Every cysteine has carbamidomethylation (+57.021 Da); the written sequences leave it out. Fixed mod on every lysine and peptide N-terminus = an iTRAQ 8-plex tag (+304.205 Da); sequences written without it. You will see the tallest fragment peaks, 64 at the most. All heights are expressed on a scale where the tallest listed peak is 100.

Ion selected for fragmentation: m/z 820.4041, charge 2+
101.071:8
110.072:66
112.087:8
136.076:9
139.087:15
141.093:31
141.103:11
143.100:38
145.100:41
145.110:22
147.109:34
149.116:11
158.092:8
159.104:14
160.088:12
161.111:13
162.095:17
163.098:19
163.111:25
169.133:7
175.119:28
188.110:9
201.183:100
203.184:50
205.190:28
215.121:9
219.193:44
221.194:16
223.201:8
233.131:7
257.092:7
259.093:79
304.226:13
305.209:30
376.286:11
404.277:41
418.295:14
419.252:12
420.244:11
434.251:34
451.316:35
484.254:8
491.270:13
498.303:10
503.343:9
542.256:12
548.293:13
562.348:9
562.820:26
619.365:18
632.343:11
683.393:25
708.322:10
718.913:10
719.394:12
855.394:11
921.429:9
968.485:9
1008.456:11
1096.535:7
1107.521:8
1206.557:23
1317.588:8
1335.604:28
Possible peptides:
  EGVECEVINMR (confidence 0.90)
Elemental formula: C60[13C]7H114N19[15N]O23S2; Calculated monoisotopic mass: 1638.8012 Da; Precursor mass error: -4.6 ppm; Explained intensity: 16%; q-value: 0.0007; Order not shown by the fragments: V3-E4, C5-E6, I8-M10
Peak identities: 434.251: b1 | 305.209: tag ion | 175.119: y1 | 1206.557: y10 | 491.270: b2 | 719.394: b4 | 1008.456: b6 | 632.343: y5 | 921.429: y7 | 562.348: a3 | 158.092: y1-NH3 | 1107.521: b7 | 112.087: immonium R-NH3

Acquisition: The sample material stems from Homo sapiens. Recorded for this sample: material: uterosacral ligament connective tissue. Digestion was done with trypsin. Instrument | Q Exactive.